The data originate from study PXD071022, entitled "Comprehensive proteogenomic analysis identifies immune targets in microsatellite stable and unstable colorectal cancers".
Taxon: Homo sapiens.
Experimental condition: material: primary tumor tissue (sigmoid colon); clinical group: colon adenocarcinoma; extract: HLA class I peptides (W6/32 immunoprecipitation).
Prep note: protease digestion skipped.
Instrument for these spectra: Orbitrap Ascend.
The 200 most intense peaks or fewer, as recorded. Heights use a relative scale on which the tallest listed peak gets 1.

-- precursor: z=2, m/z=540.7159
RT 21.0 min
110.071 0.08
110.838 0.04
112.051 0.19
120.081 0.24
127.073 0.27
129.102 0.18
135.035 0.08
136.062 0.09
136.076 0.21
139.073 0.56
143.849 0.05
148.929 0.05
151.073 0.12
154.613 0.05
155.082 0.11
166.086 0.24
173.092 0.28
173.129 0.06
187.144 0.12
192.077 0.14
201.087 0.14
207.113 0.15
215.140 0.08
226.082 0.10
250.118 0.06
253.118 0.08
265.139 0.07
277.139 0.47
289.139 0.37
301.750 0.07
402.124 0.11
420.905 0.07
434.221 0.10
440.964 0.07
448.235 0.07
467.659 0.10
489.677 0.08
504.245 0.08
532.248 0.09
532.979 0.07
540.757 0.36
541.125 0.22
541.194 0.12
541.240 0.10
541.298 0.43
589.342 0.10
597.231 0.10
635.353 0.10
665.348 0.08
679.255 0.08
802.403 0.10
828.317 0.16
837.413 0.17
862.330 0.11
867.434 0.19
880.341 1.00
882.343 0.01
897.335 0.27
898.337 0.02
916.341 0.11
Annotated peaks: y1 (166.086) | y2 (253.118) | y9 (880.341) | b2 (201.087) | b6 (597.231) | b9 (828.317) | y9-H2O (862.330) | b10-H2O (897.335) | a2 (173.092) | Imm-H (110.071) | Imm-F (120.081) | b10-H2O iso1 (898.337)
Proposed sequence: AESGDHGSSSF
Reliability: 90%
Formula: C43H61N13O20 | Calculated monoisotopic mass: 1079.4156 Da | Precursor error: +1.5 ppm | Intensity explained: 29% | Bond coverage: 4 of 10 | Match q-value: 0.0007 | Neutral mass: 1079.417 Da